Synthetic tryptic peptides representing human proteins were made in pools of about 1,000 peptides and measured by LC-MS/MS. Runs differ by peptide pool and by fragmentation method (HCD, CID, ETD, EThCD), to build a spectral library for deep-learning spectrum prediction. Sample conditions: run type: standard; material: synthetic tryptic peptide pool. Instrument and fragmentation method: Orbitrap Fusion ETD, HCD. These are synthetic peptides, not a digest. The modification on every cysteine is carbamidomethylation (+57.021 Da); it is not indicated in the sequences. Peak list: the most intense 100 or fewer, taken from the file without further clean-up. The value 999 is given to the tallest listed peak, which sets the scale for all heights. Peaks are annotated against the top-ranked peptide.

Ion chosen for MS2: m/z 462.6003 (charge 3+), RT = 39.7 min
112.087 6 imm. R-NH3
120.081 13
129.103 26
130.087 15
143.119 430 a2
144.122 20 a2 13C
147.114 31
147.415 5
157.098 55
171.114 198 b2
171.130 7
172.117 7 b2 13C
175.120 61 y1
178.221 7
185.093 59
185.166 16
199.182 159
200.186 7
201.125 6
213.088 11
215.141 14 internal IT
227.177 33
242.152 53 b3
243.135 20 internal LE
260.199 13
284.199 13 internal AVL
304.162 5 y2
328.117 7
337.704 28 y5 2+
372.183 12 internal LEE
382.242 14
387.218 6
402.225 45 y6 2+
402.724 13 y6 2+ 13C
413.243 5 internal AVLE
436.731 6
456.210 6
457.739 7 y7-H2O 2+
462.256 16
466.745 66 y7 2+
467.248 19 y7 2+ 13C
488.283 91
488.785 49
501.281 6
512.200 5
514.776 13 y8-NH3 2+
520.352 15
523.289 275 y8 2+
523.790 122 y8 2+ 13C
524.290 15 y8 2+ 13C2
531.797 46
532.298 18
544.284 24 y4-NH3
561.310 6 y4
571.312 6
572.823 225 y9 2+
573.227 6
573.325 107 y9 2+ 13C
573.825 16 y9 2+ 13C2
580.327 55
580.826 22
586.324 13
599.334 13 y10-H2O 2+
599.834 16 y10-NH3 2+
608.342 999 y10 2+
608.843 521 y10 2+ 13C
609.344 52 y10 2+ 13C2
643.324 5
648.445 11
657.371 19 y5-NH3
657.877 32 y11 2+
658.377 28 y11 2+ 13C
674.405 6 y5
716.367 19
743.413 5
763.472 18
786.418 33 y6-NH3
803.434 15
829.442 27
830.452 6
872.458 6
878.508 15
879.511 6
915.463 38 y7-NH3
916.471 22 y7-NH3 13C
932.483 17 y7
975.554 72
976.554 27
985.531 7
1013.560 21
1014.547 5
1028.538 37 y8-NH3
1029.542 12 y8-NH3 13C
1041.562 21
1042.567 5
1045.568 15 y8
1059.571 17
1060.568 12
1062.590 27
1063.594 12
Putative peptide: AVAVLEEITRER (almost certain, 99%)
Calculated monoisotopic mass: 1384.7674 Da; Explained intensity: 75%; Bonds covered: 10 of 11; Termini: one end was not made by the enzyme